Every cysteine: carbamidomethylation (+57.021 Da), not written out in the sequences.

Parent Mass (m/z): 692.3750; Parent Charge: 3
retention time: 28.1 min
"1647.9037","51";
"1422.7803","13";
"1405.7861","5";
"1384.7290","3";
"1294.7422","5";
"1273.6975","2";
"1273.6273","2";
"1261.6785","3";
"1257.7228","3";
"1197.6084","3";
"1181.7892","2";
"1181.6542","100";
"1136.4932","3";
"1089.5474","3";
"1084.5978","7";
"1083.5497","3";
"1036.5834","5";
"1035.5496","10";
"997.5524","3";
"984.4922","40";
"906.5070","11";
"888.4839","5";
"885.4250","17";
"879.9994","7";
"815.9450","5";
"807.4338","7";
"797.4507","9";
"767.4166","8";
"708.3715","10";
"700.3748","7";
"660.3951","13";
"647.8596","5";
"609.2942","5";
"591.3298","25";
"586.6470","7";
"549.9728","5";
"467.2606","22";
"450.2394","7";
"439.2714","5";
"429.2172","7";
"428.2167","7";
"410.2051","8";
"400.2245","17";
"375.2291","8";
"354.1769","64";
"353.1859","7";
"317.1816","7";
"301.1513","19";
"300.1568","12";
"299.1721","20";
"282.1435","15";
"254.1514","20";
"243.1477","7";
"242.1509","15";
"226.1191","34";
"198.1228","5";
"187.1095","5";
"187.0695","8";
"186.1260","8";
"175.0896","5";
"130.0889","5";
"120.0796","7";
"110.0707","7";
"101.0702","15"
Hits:
* EGLQPQQIPSSLHSVVVEK, confident, 99%
Modifications: none; Elemental formula: C91H151N25O30; Theoretical neutral mass: 2074.1059 Da; Bond coverage: 11 of 18; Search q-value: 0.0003; Source protein: Importin subunit alpha (LOC101514886, A0A1S2XYI7); Protein's organism: Cicer arietinum; Precursor neutral mass: 2074.103 Da; Stretches of unproven order: E1-G2, P5-Q6, S11-L12, S14-V16, V17-K19
Explained peaks: 101.0702 (Imm-Q), 110.0707 (Imm-H), 187.0695 (b2), 187.1095 (SV internal), 198.1228 (QP-CO internal), 226.1191 (QP internal), 242.1509 (LQ internal), 282.1435 (b3-H2O), 299.1721 (GLQ internal), 300.1568 (b3), 354.1769 (QPQ internal), 375.2291 (y3), 410.2051 (b4-H2O), 428.2167 (b4), 467.2606 (LQPQ internal), 591.3298 (y11^2), 609.2942 (PSSLHS internal), 647.8596 (y12^2), 660.3951 (y6), 708.3715 (b13^2), 767.4166 (y14-NH3^2), 797.4507 (y7), 815.9450 (y15-NH3^2), 888.4839 (y16^2), 997.5524 (y9), 1084.5978 (y10), 1181.6542 (y11), 1294.7422 (y12), 1405.7861 (y13-NH3), 1422.7803 (y13), 1647.9037 (y15)

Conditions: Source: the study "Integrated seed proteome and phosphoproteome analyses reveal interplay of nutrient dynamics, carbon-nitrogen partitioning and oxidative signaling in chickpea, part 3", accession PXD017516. In terms of species, the sample is from Cicer arietinum. Experimental condition: material: seed; extract: TiO2 phosphopeptide enrichment. The peptides come from proteins digested with trypsin. The data come from TripleTOF 6600.